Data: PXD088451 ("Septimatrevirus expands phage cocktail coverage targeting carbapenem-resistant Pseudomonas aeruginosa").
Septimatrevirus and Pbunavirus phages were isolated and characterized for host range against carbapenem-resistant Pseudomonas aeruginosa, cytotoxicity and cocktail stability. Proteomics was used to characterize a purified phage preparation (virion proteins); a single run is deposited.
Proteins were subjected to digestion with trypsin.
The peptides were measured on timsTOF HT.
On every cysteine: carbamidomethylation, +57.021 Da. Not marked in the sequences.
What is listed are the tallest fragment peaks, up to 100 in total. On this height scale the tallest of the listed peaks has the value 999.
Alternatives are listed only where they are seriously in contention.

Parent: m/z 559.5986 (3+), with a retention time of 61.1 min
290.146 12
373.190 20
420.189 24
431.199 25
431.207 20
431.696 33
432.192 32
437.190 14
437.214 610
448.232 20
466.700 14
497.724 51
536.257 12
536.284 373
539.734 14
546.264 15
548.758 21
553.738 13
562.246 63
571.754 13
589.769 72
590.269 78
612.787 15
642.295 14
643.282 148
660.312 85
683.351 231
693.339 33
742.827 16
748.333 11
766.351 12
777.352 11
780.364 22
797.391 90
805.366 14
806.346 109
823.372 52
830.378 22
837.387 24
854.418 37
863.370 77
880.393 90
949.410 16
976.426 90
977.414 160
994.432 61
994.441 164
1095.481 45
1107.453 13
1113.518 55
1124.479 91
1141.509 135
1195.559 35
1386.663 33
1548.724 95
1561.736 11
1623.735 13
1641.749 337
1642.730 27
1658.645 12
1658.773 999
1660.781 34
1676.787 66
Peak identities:
* 290.146 = y2+
* 437.214 = y3+
* 536.284 = y4+
* 683.351 = y5+
* 797.391 = y6+
* 854.418 = y7+
* 693.339 = y11++
* 1548.724 = y12+
* 448.232 = b3+
* 660.312 = b5+
* 823.372 = b6+
* 880.393 = b7+
* 994.441 = b8+
* 497.724 = b8++
* 1141.509 = b9+
* 420.189 = y3-NH3+
* 780.364 = y6-NH3+
* 837.387 = y7-NH3+
* 766.351 = y12-NH3++
* 431.207 = b3-NH3+
* 642.295 = b5-H2O+
* 643.282 = b5-NH3+
* 805.366 = b6-H2O+
* 806.346 = b6-NH3+
* 863.370 = b7-NH3+
* 431.696 = b7-H2O++
* 432.192 = b7-NH3++
* 976.426 = b8-H2O+
* 977.414 = b8-NH3+
* 1124.479 = b9-NH3+
* 562.246 = b9-H2O++
* 742.827 = b12-H2O++
* 1113.518 = a9+
* 1676.787 = precursor+
Putative IDs: {"QYRPDYGNFVFDR": "very strong, 99%"}
Mods: none
Molecular formula: C77H105N21O22
Explained intensity: 61%
Backbone bonds with an ion: 10 of 12
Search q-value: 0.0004
Protein match: Cyanophage baseplate Pam3 plug gp18 domain-containing protein (A0A6M4B9Y7)
Cleavage: one end was not made by the enzyme
Residues whose order the peaks leave open: P4-D5, D12-R13